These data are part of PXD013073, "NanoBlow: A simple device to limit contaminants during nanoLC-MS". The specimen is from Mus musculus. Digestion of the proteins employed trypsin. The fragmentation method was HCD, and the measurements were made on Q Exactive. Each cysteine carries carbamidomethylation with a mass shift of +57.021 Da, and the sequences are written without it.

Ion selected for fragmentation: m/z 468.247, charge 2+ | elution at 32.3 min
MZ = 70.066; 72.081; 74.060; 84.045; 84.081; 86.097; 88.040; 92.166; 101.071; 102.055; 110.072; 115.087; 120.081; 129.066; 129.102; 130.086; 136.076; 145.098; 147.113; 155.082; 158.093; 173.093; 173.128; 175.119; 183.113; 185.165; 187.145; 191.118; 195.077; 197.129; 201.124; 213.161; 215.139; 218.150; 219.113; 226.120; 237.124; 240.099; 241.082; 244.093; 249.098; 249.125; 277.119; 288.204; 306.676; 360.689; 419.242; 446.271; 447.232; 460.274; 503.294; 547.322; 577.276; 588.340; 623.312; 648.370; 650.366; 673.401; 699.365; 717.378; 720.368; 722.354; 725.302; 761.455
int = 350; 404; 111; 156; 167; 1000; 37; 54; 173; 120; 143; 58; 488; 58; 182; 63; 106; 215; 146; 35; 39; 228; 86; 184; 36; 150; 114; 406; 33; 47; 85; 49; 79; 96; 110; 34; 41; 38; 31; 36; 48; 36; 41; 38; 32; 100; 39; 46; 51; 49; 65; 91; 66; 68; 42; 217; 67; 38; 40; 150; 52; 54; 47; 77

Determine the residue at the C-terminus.
The residue is lysine (K).

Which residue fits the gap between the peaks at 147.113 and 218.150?
They sit 71.037 apart, and that matches alanine (A) (residue mass 71.037).

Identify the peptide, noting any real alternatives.
AFEQLEAK, confident

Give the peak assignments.
84.05: imm. E-H2O | 84.08: imm. K-NH3 | 86.10: imm. L/I | 101.07: imm. Q | 102.06: imm. E | 120.08: imm. F | 129.10: y1-H2O | 130.09: y1-NH3 | 147.11: y1 | 191.12: a2 | 201.12: y2-NH3 | 218.15: y2 | 219.11: b2 | 460.27: y4 | 588.34: y5 | 699.37: y6-H2O | 717.38: y6

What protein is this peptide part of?
Outer kinetochore KNL1 complex subunit ZWINT (Zwint, Q9CQU5), residues 140 to 147.